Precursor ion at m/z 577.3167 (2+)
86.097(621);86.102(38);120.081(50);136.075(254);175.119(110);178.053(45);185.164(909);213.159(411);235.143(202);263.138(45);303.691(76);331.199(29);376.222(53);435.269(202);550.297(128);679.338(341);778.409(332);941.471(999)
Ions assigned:
y1: 175.119
y3: 435.269
y4: 550.297
y5: 679.338
y6: 778.409
y7: 941.471
b2: 213.159
b3: 376.222
a2: 185.164
internal-YV-28: 235.143
internal-YV: 263.138
imm(L/I): 86.097
imm(F): 120.081
imm(Y): 136.075
Candidates, best first:
1. VIYVEDFLR	99%
Calculated mass: 1152.6179 Da | Precursor error: +0.8 ppm | Intensity explained: 96% | Cleavages seen: 6 of 8 | Source protein: Methionine--tRNA ligase (metG, A0A9R0P668) | Precursor neutral mass: 1152.619 Da

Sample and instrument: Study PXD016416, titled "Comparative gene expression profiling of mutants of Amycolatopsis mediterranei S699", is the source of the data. The specimen is from Amycolatopsis mediterranei S699. Proteome profiling compares wild type Amycolatopsis mediterranei S699 with the mutant DCO#34, which produces 24-desmethylrifamycin B, at 42 h and 96 h of growth to study how rifamycin and its analog are made. A strain that does not produce the analog serves as negative control. Conditions of this sample: material: cells. The protease here was trypsin. The mass spectrometer used for acquisition was Q Exactive.